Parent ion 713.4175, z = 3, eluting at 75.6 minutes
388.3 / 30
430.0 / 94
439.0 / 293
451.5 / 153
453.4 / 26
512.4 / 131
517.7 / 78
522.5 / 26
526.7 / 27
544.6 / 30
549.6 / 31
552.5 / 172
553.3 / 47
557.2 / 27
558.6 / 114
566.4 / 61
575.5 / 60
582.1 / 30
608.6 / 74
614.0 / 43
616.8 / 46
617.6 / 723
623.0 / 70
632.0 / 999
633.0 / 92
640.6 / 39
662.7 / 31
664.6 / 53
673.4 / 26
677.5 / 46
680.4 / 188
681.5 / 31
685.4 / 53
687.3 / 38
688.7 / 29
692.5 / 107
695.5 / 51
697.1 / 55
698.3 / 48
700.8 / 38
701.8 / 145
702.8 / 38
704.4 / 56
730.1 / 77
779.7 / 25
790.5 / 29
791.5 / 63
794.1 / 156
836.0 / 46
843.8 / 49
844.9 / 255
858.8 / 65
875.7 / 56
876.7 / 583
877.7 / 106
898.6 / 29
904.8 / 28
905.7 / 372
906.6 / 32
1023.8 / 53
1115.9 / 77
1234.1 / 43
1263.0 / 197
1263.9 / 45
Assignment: K(tmtpro)DEDIPLFPVQTK(tmtpro)
Confidence: very likely
Alternatives: none close
Modifications: a TMTpro tag on K1 and a TMTpro tag on K13; Chemical formula: C86[13C]14H162N18[15N]4O28; Calculated mass: 2137.2280 Da; Explained intensity: 71%; Cleavages seen: 8 of 12; Protein: ATP-dependent RNA helicase DDX24 (DDX24, Q9GZR7); Location: 708-720; Species: Homo sapiens; Order taken from the database: K1-E3, D4-I5, P6-L7
Ions assigned:
451.5	y1
552.5	y2
779.7	y4
876.7	y5
439.0	y5^2+
1023.8	y6
512.4	y6^2+
1234.1	y8
617.6	y8^2+
677.5	b3
905.7	b5
1115.9	b7
558.6	b7^2+
1263.0	b8
632.0	b8^2+
730.1	b10^2+
794.1	b11^2+
858.8	y5-H2O
680.4	y3 or b9^2+
844.9	b12^2+ or y12-H2O^2+
553.3	y2 M+1
877.7	y5 M+1
906.6	b5 M+1
1263.9	b8 M+1

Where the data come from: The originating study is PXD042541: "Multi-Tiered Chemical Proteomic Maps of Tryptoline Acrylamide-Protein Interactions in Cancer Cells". Sample origin: Homo sapiens. Experimental condition: strain: Ramos; material: cells. The proteins were cleaved with trypsin. Which fragmentation method? CID. The fragment scans are low resolution (about ±0.5 m/z).